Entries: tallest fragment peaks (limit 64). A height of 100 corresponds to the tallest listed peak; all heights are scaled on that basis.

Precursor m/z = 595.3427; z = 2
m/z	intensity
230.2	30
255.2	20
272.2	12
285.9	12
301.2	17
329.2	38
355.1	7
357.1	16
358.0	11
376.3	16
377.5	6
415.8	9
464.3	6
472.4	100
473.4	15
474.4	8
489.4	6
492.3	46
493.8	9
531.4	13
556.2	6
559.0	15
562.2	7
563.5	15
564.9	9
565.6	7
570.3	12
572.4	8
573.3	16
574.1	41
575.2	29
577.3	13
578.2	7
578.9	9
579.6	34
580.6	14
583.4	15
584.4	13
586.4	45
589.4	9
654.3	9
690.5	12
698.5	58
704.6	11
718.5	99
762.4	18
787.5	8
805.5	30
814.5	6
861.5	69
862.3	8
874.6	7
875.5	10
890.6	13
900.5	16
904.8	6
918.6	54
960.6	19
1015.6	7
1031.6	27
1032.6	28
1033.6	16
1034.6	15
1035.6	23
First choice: (tmt)-VYPESIPR
Probability correct: 99%
Formula: C52[13C]4H89N12[15N]O15
Theoretical neutral mass: 1188.6706 Da
Matched intensity: 53%
Bonds covered: 7 of 7
Source protein: RPA-related protein RADX (RADX, Q6NSI4)
Measured neutral mass: 1188.671 Da
Residues whose order the peaks leave open: none
Fragment annotation: 255.2 [y(2)-NH3], 272.2 [y(2)], 301.2 [a(1) or y(5)²⁺], 329.2 [b(1)], 464.3 [a(2)], 472.4 [y(4)], 473.4 [y(4) isotope], 492.3 [b(2)], 572.4 [b(3)-NH3], 586.4 [precursor-H2O²⁺], 589.4 [b(3)], 690.5 [a(4)], 698.5 [y(6)], 718.5 [b(4)], 787.5 [b(5)-H2O], 805.5 [b(5)], 861.5 [y(7)], 862.3 [y(7) isotope], 890.6 [a(6)], 900.5 [b(6)-H2O], 918.6 [b(6)], 1015.6 [b(7)]

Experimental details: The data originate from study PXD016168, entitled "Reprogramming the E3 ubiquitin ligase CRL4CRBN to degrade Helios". The sample comes from Homo sapiens. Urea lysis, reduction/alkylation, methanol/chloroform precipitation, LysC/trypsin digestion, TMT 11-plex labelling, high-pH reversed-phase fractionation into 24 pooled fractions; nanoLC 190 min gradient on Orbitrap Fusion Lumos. Recorded for this sample: run type: fraction series; strain: Jurkat; material: cells; health: T-cell acute lymphoblastic leukemia cell line; time: 4 hours; tmt channels: vehicle (DMSO) x3, ALV1 1 µM, ALV2 1 µM; fraction: 20. Enzyme: trypsin. MS instrument: Orbitrap Fusion Lumos | fragmentation: CID. Fragments were measured at unit resolution, so match them within 0.5 m/z.